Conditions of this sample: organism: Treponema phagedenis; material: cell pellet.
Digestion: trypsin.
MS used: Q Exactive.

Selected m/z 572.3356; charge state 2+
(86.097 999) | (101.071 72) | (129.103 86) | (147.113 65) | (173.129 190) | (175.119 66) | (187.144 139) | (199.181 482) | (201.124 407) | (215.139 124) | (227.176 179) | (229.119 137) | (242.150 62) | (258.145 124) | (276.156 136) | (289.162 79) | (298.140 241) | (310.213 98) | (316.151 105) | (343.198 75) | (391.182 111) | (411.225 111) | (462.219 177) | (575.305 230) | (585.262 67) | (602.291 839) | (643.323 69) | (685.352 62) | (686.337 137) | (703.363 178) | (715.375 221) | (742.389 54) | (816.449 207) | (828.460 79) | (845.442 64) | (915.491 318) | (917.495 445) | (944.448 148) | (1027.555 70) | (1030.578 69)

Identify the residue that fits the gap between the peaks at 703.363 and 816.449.
Gap of 113.086 observed, consistent with residue mass 113.084 for leucine or isoleucine (L/I).

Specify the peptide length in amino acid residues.
10 residues in total.

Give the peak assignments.
  86.10 immonium L/I
  199.18 a2
  917.50 y8
  575.31 y5
  816.45 y7
  227.18 b2
  703.36 y6
  462.22 y4
  187.14 LT-28 internal
  686.34 y6-17
  276.16 y2
  215.14 LT internal
  258.15 y2-18
  391.18 y3
  310.21 b3-18
  129.10 y1-18
  343.20 TLQ internal
  101.07 immonium Q
  1030.58 y9
  147.11 y1
  242.15 LQ internal
  685.35 y6-18

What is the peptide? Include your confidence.
- LLTLQLADEK, probability 0.99
Probable co-eluting peptide: DISLLPSENR, 2+, precursor 572.31. Ions: y1 175.12, b2 229.12, y2 289.16, b3 316.15, y5 602.29, y6 715.38, y7 828.46, y8 915.49